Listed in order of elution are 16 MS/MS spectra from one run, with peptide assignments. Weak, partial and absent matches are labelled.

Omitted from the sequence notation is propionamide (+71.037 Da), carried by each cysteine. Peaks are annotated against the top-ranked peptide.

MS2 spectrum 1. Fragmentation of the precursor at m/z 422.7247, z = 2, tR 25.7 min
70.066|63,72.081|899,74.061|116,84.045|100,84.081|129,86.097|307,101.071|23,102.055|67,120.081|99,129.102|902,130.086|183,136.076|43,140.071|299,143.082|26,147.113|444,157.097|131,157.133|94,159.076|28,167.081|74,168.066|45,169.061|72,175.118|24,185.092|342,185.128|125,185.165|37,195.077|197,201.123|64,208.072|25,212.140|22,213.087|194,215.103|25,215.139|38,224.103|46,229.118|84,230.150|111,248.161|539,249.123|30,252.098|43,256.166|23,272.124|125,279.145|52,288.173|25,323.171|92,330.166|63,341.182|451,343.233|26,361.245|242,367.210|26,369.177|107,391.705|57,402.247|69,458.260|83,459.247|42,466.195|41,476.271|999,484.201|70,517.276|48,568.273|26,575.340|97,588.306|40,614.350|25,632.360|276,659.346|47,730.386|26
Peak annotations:
- y4, 476.271
- y1-H2O, 129.102
- Imm-V, 72.081
- y2, 248.161
- a4, 341.182
- y1, 147.113
- a2, 185.092
- Imm-L/I, 86.097
- y6, 632.360
- y3, 361.245
- b2-H2O, 195.077
- b2, 213.087
- y1-NH3, 130.086
- internal GV, 157.097
- Imm-K-NH3, 84.081
- internal GVD, 272.124
- Imm-T, 74.061
- y2-H2O, 230.150
- b4, 369.177
- a1, 84.045
- y5, 575.340
- internal DL, 229.118
- y4-H2O, 458.260
- b5, 484.201
- internal DL-CO, 201.123
- internal DLT, 330.166
- b3-H2O, 252.098
- y4-NH3, 459.247
- b5-H2O, 466.195
- internal LT, 215.139
- internal TG, 159.076
- y7 2+, 367.210
- y3-H2O, 343.233
- internal VD, 215.103
- y6-H2O, 614.350
- y5 2+, 288.173
Proposed peptides:
1. E[Dehydrated]TGVDLTK (50%)
2. ET[Dehydrated]GVDLTK (40%)
The doubt is over which residue is modified.

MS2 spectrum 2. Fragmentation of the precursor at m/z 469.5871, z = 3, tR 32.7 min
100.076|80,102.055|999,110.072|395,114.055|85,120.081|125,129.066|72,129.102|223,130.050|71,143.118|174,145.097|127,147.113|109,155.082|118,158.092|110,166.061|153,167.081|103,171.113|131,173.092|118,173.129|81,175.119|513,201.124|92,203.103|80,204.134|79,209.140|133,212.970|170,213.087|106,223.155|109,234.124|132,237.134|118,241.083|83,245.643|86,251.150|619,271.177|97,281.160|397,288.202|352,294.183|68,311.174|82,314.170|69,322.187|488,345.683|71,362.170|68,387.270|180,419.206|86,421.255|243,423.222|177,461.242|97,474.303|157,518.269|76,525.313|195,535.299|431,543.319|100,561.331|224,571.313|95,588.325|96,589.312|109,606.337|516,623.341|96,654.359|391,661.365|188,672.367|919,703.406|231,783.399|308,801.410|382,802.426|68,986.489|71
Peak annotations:
- Imm-E, 102.055
- y6, 672.367
- b2, 251.150
- b6, 606.337
- y1, 175.119
- b3, 322.187
- b5, 535.299
- Imm-H, 110.072
- y6-H2O, 654.359
- y7, 801.410
- y2, 288.202
- y7-H2O, 783.399
- b4, 421.255
- y5, 561.331
- y3, 387.270
- internal AV-CO, 143.118
- y4, 474.303
- internal AV, 171.113
- y1-NH3, 158.092
- a2, 223.155
- b6-NH3, 589.312
- internal EE[Dehydrated]-CO, 213.087
- y5-H2O, 543.319
- y2-NH3, 271.177
- b6-H2O, 588.325
- internal EE[Dehydrated], 241.083
- b5-NH3, 518.269
- y9, 986.489
Proposed peptides:
1. LHAVNAEE[Dehydrated]SSVLR (65%)
2. LHAVNAEES[Dehydrated]SVLR (20%)
The doubt is over which residue is modified.

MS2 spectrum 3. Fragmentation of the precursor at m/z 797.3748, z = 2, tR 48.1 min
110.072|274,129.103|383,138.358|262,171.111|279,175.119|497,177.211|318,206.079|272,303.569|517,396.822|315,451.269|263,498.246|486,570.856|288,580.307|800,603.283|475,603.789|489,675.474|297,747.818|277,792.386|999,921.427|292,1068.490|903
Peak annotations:
- y6, 792.386
- y8, 1068.490
- y4, 580.307
- y1, 175.119
- y9 2+ M+1, 603.789
- y9 2+, 603.283
- y7, 921.427
- b2, 171.111
- Imm-H, 110.072
- y3, 451.269
Proposed peptides:
1. VAMSHFEPN[Deamidated]EYIR (99%)
Explained intensity: 61% | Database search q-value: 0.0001

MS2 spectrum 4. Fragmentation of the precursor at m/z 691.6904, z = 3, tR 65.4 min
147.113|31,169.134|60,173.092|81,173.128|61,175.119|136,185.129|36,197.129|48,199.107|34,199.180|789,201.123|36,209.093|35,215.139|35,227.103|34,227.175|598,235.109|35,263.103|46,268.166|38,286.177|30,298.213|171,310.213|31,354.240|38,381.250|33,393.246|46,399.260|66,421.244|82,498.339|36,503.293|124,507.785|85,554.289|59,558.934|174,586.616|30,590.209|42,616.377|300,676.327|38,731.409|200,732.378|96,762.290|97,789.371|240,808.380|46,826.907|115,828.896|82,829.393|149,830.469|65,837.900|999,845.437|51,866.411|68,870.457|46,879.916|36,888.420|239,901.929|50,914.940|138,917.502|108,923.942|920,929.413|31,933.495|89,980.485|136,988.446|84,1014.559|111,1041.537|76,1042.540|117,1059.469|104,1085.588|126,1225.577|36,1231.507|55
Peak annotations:
- y15 2+, 837.900
- y17 2+, 923.942
- a2, 199.180
- b2, 227.175
- y5, 616.377
- y14 2+, 789.371
- y16 2+, 888.420
- y6, 731.409
- b3, 298.213
- y15-NH3 2+, 829.393
- y17-H2O 2+, 914.940
- y18 2+, 980.485
- y1, 175.119
- y10, 1085.588
- y4, 503.293
- y9, 1014.559
- y8, 917.502
- y9 2+, 507.785
- b9, 988.446
- y15-H2O 2+, 828.896
- internal AT, 173.092
- b4, 399.260
- y7, 830.469
- internal IT-H2O, 197.129
- internal PPEE[Cation:Na]D, 590.209
- y12 2+, 676.327
- internal LAT-H2O, 268.166
- y16-NH3 2+, 879.916
- internal LA, 185.129
- b12-H2O, 1225.577
- internal IT, 215.139
- internal PE-H2O, 209.093
- internal PE, 227.103
- internal TP, 199.107
- b4-H2O, 381.250
- internal LAT, 286.177
Proposed peptides:
1. ILATPPEEDAPSVDITNIR + a sodium ion in place of a proton (+21.982 Da) (site open) (90%)

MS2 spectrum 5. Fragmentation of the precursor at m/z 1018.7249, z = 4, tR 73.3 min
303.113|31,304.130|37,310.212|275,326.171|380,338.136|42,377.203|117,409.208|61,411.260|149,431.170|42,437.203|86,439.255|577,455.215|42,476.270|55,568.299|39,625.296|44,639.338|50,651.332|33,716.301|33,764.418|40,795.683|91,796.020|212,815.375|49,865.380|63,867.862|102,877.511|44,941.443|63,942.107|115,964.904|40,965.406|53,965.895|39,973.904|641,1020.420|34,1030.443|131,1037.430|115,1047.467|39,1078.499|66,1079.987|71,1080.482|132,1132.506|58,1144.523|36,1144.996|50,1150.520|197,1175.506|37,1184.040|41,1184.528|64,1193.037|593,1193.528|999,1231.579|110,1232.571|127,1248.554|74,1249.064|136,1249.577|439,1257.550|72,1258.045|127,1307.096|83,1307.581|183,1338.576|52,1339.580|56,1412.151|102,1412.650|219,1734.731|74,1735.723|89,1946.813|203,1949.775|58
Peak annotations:
- y20 2+ M+1, 1193.528
- y16 2+, 973.904
- y20 2+, 1193.037
- internal PIVE, 439.255
- b11, 1249.577
- internal VEP, 326.171
- internal LVP, 310.212
- y24 2+ M+1, 1412.650
- y20 3+ M+1, 796.020
- y16, 1946.813
- b10, 1150.520
- y21-H2O 2+ M+1, 1249.064
- y18 2+ M+1, 1080.482
- y17 2+, 1030.443
- b32 3+, 1232.571
- y21 2+ M+1, 1258.045
- y3, 377.203
- b9, 1037.430
- b11-H2O, 1231.579
- y24 2+, 1412.151
- y14 2+, 867.862
- y20 3+, 795.683
- y14 M+1, 1735.723
- y22 2+, 1307.096
- y14, 1734.731
- y21-H2O 2+, 1248.554
- y21 2+, 1257.550
- y18 2+, 1079.987
- y8, 1078.499
- y20-NH3 2+, 1184.528
- y7, 941.443
- b7, 865.380
- b10-H2O, 1132.506
- y10 M+1, 1339.580
- y4, 476.270
- y16-NH3 2+, 965.406
- y10, 1338.576
- y5, 639.338
- internal VEPE, 455.215
- internal CQQ, 431.170
- y20-H2O 2+, 1184.040
- y16-H2O 2+, 964.904
- b3-H2O, 304.130
- y19 2+, 1144.523
- b9-NH3, 1020.420
- internal PEVIPD, 651.332
- internal CQ, 303.113
Proposed peptides:
1. YASICQQN[Deamidated]GLVPIVEPEVIPDGSHDMEHCQYVTEK (90%)
Explained intensity: 87% | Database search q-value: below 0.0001

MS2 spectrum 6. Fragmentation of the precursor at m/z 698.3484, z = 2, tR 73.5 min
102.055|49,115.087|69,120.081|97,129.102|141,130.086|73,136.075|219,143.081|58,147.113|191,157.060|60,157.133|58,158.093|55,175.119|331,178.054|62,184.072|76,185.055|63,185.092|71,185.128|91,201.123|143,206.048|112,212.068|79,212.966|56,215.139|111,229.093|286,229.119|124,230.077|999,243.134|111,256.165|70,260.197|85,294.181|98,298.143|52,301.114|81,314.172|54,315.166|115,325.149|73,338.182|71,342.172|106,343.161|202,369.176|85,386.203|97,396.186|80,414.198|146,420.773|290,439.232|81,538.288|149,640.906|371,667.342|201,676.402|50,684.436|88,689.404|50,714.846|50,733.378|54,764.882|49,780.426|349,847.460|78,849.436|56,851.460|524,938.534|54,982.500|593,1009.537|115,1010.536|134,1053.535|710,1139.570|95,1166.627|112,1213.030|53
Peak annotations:
- b2, 230.077
- y9, 1053.535
- y8, 982.500
- y7, 851.460
- y6, 780.426
- y1, 175.119
- Imm-Y, 136.075
- b3, 343.161
- y5, 667.342
- b4, 414.198
- internal VT, 201.123
- internal N[Deamidated]I, 229.119
- a3, 315.166
- y10, 1166.627
- internal LE, 243.134
- internal LE-CO, 215.139
- a4, 386.203
- internal IA, 185.128
- y3, 439.232
- b4-H2O, 396.186
- b2-H2O, 212.068
- b3-H2O, 325.149
- y2, 338.182
- internal IA-CO, 157.133
- y1-NH3, 158.093
- internal ALE, 314.172
- Imm-E, 102.055
Proposed peptides:
1. NN[Deamidated]IAMALEVTYR (50%)
2. N[Deamidated]NIAMALEVTYR (50%)
The doubt is over which residue is modified.

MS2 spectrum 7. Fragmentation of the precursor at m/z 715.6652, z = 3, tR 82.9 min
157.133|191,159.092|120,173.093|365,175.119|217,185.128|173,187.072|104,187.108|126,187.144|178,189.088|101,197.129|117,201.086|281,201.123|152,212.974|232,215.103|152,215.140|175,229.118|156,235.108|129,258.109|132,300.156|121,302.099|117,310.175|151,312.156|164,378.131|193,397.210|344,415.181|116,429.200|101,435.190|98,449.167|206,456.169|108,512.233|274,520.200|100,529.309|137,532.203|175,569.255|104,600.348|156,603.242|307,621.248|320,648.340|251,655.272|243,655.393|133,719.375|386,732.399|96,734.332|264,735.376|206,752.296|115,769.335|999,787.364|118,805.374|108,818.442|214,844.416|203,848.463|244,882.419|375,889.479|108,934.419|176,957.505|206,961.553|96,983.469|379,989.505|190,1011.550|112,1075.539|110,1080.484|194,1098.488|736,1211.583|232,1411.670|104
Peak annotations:
- y6, 769.335
- y9, 1098.488
- y8, 983.469
- y7, 882.419
- b2, 173.093
- y3, 397.210
- b6, 621.248
- b6-H2O, 603.242
- internal AE, 201.086
- y4, 512.233
- b7, 734.332
- y10, 1211.583
- internal AFDD, 449.167
- y9-H2O, 1080.484
- internal FDD, 378.131
- internal AI-CO, 157.133
- internal TL-CO, 187.144
- b9, 934.419
- internal TL, 215.140
- b5-H2O, 532.203
- internal AI, 185.128
- internal LD, 229.118
- internal LD-CO, 201.123
- y2, 310.175
- internal NE[Methyl], 258.109
- internal DAI, 300.156
- b8-H2O, 787.364
- internal DDA, 302.099
- internal TL-H2O, 197.129
- internal DDAI, 415.181
- b8, 805.374
- y12, 1411.670
- internal DA, 187.072
- internal AELD, 429.200
- b4, 435.190
Proposed peptides:
1. TAFDDAIAELDTLNE[Methyl]DSYK (85%)
Explained intensity: 63% | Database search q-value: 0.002

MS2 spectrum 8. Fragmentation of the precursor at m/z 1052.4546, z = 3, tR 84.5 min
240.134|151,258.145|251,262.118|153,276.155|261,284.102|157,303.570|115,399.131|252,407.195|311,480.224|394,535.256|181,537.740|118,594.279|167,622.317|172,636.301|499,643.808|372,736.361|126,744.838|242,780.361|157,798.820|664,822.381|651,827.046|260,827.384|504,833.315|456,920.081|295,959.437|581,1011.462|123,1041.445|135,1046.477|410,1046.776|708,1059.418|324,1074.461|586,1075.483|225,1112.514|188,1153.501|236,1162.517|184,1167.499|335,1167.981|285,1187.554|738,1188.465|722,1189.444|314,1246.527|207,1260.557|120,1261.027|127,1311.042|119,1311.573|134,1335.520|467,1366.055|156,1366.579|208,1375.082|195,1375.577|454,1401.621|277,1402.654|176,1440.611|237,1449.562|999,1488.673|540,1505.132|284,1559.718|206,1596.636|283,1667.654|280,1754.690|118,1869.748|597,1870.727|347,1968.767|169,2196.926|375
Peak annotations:
- b11, 1449.562
- y9, 1187.554
- b9, 1188.465
- prec-NH3 3+, 1046.776
- b12 2+, 798.820
- y6, 822.381
- b15, 1869.748
- y8, 1074.461
- y7, 959.437
- y12, 1488.673
- y5, 636.301
- b10, 1335.520
- b6, 833.315
- b22 2+ M+1, 1375.577
- y7 2+, 480.224
- b18, 2196.926
- y10 2+, 643.808
- b19 2+, 1167.499
- b8, 1059.418
- y3, 407.195
- b24 2+, 1505.132
- b12, 1596.636
- b13, 1667.654
- y11, 1401.621
- y2, 276.155
- b3, 399.131
- y2-H2O, 258.145
- y12 2+, 744.838
- b23 2+, 1440.611
- y19-NH3 2+, 1153.501
- b22-NH3 2+, 1366.579
- y13, 1559.718
- b22 2+, 1375.082
- y4, 535.256
- b16, 1968.767
- y9 2+, 594.279
- b2, 284.102
- y13 2+, 780.361
- b22-H2O 2+, 1366.055
- internal FN, 262.118
- b17 2+, 1041.445
- b21 2+, 1311.042
- b14, 1754.690
- y8 2+, 537.740
Proposed peptides:
1. WN[Ammonia-loss]DYDRPEEFNFASDVLDHWTQMEK (60%)

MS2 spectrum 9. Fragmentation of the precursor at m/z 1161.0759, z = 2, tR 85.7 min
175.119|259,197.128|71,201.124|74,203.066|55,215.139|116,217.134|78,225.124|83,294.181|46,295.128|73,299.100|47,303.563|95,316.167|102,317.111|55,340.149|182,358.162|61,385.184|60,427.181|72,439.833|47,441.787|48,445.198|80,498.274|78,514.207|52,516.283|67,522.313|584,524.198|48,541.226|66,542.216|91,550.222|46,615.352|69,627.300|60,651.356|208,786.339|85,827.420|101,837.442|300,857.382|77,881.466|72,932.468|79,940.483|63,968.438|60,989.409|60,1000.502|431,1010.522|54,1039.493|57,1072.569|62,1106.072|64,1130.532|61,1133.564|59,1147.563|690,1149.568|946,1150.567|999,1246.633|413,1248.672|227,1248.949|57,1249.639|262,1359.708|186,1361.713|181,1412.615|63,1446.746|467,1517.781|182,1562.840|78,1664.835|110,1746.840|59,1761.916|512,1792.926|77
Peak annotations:
- y8, 1147.563
- y4, 522.313
- y14, 1761.916
- y11, 1446.746
- y7, 1000.502
- y9, 1246.633
- y6, 837.442
- y1, 175.119
- y5, 651.356
- y10, 1359.708
- b3-H2O, 340.149
- y12, 1517.781
- a2, 215.139
- y13, 1664.835
- internal PFA, 316.167
- b5-NH3, 542.216
- b7-NH3, 786.339
- b2-H2O, 225.124
- b4, 445.198
- b8-NH3, 857.382
- internal SL, 201.124
- y14 2+, 881.466
- b4-H2O, 427.181
- internal PFASLV, 615.352
- internal PFASL, 516.283
- b5-H2O, 541.226
- y8-NH3, 1130.532
- b3, 358.162
- y17 2+, 1039.493
- internal DS, 203.066
Proposed peptides:
1. ELDSNPFASLVFYWEPLHR at M+1 (99%)
Explained intensity: 57% | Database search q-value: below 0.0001

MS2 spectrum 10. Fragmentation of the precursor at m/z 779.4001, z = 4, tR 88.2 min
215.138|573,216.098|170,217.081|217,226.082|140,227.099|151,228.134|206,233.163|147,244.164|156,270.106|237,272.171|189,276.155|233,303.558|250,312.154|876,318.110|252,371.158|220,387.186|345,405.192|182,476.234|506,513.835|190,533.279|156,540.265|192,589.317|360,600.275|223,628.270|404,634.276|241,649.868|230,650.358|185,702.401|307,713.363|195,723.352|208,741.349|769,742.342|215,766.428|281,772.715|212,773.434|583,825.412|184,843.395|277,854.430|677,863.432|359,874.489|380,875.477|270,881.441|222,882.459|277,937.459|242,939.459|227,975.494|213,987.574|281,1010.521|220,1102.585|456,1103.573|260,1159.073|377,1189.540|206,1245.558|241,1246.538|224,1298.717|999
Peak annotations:
- y12, 1298.717
- internal PVD, 312.154
- y7, 773.434
- b2, 215.138
- y4, 476.234
- y10, 1102.585
- internal PGDTAW, 628.270
- y8, 874.489
- y5, 589.317
- y3-H2O, 387.186
- y6, 702.401
- y9, 987.574
- b9-H2O, 937.459
- internal PGD, 270.106
- y2, 276.155
- y12 2+, 649.868
- y3, 405.192
Proposed peptides:
1. TIPGDTAWLLYDTYGFPVDLTALIAEEK at M+2 (90%)
Explained intensity: 43% | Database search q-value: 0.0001

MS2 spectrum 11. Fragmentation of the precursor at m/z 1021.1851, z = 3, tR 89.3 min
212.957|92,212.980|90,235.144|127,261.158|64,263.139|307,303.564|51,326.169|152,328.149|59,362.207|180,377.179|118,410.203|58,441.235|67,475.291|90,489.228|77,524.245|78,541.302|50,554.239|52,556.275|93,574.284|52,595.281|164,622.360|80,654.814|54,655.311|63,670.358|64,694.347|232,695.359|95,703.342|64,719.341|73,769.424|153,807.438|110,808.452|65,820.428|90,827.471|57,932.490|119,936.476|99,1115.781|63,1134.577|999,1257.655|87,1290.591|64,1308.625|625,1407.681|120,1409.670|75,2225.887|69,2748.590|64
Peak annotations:
- y10, 1134.577
- y11, 1308.625
- b2, 263.139
- y6, 694.347
- b3, 362.207
- y5, 595.281
- b6, 769.424
- internal PLD, 326.169
- a2, 235.144
- y12, 1407.681
- b7, 932.490
- y3, 377.179
- y7, 807.438
- y8, 936.476
- b4, 475.291
- b10, 1257.655
- b5, 622.360
- y4, 524.245
- internal PTEI, 441.235
- internal LF, 261.158
- y11 2+ M+1, 655.311
- internal PTE, 328.149
- y11 2+, 654.814
- internal PLDFT, 574.284
Proposed peptides:
1. YVVLFFYPLDFTFVCPTEIVAFSDR at M+2 (99%)
Explained intensity: 75% | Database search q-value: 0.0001

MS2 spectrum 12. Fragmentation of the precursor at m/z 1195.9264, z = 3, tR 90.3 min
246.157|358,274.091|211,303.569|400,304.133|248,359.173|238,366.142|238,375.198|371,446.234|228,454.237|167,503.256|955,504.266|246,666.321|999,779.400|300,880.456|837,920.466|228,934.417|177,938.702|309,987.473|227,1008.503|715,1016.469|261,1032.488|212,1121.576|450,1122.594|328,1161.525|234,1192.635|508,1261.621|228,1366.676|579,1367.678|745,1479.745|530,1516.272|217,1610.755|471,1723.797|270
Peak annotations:
- y6, 666.321
- y5, 503.256
- y8, 880.456
- y12 M+1, 1367.678
- y9, 1008.503
- y12, 1366.676
- y13, 1479.745
- y11, 1192.635
- y10, 1121.576
- y3, 375.198
- y2, 246.157
- y7, 779.400
- b3, 304.133
- internal NLM, 359.173
- b10, 1161.525
- y4, 446.234
- b9, 1032.488
Proposed peptides:
1. GM[Oxidation]VWNTDLVETLELQNLMLCALQTIYGAEAR at M+3 (45%)
2. GM[Oxidation]VWNTDLVETLELQN[Deamidated]LMLCALQTIYGAEAR at M+2 (40%)
3. GM[Oxidation]VWNTDLVETLELQ[Deamidated]NLMLCALQTIYGAEAR at M+2 (10%)
A deamidated peptide is hard to tell from a heavier isotope of the unmodified one.

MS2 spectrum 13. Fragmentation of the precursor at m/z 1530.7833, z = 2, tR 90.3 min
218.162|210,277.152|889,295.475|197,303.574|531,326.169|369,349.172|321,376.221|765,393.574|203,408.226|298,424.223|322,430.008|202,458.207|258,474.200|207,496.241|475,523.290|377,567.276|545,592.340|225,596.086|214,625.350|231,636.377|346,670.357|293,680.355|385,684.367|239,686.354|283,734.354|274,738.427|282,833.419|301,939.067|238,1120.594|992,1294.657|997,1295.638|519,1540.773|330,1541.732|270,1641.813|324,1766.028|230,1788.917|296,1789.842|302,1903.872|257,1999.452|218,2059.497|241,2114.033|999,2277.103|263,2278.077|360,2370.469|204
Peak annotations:
- y18, 2114.033
- y11, 1294.657
- y10, 1120.594
- b2, 277.152
- b3, 376.221
- y5, 567.276
- y4, 496.241
- y6, 680.355
- internal PLD, 326.169
- b5, 636.377
- y13, 1540.773
- y14, 1641.813
- y3, 349.172
- internal LFF, 408.226
- y15, 1788.917
- y19, 2277.103
- internal FFY, 458.207
Proposed peptides:
1. YLVLFFYPLDFTFVCPTEIIAFSDK at M+1 (98%)
Explained intensity: 54% | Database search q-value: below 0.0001

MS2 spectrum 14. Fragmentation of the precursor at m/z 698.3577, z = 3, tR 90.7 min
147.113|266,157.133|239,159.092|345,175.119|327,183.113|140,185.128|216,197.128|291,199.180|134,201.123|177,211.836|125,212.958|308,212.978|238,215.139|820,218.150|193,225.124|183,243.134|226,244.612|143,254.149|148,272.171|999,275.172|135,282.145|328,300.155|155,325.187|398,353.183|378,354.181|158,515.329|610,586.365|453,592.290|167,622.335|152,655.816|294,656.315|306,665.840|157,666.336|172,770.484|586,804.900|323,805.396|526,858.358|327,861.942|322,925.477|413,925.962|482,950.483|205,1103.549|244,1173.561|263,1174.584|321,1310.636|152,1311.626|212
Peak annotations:
- a2, 215.139
- y16 2+, 805.396
- y19 2+, 925.962
- b4-H2O, 353.183
- b3-H2O, 282.145
- y17 2+, 861.942
- y13 2+, 656.315
- y1, 147.113
- b2, 243.134
- y13, 1311.626
- y2, 218.150
- b2-H2O, 225.124
- y2-NH3, 201.123
- b3, 300.155
- y3, 275.172
Proposed peptides:
1. EIGAIAQVHAEN[Deamidated]GDLVAEGAK (40%)
2. EIGAIAQ[Deamidated]VHAENGDLVAEGAK (35%)
3. EIGAIAQVHAENGDLVAEGAK at M+1 (10%)

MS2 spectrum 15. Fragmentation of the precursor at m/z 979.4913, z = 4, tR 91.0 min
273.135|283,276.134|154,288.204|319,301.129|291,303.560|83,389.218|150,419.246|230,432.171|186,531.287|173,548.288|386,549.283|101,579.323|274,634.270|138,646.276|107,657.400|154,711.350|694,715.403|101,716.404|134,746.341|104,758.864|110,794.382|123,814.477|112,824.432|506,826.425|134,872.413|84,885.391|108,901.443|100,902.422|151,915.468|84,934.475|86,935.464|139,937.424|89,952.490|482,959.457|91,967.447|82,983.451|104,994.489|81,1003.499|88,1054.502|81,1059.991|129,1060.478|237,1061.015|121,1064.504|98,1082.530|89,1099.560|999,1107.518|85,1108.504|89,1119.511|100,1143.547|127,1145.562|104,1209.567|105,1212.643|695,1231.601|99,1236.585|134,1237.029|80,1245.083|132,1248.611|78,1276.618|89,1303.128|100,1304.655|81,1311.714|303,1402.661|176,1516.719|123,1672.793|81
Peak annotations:
- y8, 1099.560
- y9, 1212.643
- y5, 711.350
- y6, 824.432
- y7, 952.490
- y4, 548.288
- y2, 288.204
- y10, 1311.714
- b2, 301.129
- a2, 273.135
- y3, 419.246
- b3, 432.171
- internal FQ, 276.134
- b8, 902.422
- internal IFQ, 389.218
- y7-NH3, 935.464
- b22 2+, 1245.083
- b18 2+, 1059.991
- b20-NH3 2+, 1143.547
- b8-NH3, 885.391
- b21 2+, 1209.567
- y8-NH3, 1082.530
- y7-H2O, 934.475
- b19-H2O 2+, 1107.518
Proposed peptides:
1. NWMNSLGVNPYINHLYSDLADALVIFQLYEMIR at M+2 (95%)
Explained intensity: 60% | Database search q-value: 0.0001

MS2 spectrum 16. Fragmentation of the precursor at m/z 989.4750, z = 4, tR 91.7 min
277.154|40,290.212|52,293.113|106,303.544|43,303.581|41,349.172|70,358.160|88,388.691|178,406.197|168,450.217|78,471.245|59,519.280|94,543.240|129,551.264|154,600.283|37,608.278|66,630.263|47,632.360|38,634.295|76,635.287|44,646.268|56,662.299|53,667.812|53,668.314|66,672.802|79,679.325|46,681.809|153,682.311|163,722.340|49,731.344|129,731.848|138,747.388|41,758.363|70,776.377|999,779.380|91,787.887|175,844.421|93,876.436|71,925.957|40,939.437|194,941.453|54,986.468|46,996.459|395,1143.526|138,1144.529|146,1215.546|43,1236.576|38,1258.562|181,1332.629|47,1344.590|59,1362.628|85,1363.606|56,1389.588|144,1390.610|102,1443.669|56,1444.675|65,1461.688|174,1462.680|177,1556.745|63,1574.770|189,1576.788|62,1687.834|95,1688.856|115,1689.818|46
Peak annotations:
- y7, 776.377
- y9, 996.459
- y8, 939.437
- b13, 1574.770
- y11, 1258.562
- y7 2+, 388.691
- b12 M+1, 1462.680
- b13 2+, 787.887
- b12, 1461.688
- internal IYE, 406.197
- b11 2+ M+1, 682.311
- y5, 551.264
- b11 2+, 681.809
- y10 M+1, 1144.529
- y12, 1389.588
- y10, 1143.526
- b12 2+ M+1, 731.848
- internal PQTTD, 543.240
- b12 2+, 731.344
- internal YE, 293.113
- b14, 1687.834
- internal IIYE, 519.280
- b14 2+, 844.421
- b13-NH3 2+, 779.380
- internal LDE, 358.160
- b11, 1362.628
- b11-H2O 2+, 672.802
- y4, 450.217
- y7-H2O, 758.363
- y3, 349.172
- b10 2+, 608.278
- b12-NH3, 1444.675
- b13-H2O, 1556.745
- internal ELLD, 471.245
- b11-H2O, 1344.590
- b12-H2O, 1443.669
- y6-NH3, 662.299
- b12-H2O 2+, 722.340
- b5, 630.263
- y6, 679.325
- b8, 986.468
- b10, 1215.546
- internal IY, 277.154
- b15 2+, 925.957
Proposed peptides:
1. ELEEESIRDNFVIIYELLDELMDFGYPQTTDSK at M+3 (99%)
Explained intensity: 84% | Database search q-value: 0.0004

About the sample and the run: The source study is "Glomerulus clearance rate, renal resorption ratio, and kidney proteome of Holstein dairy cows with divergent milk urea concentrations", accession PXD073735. The sample was obtained from Bos taurus. Sample details: strain: German Holstein; material: kidney cortex and medulla; medium: total mixed ration, 15% crude protein. Proteolytic enzyme: trypsin. These spectra were measured on Q Exactive HF.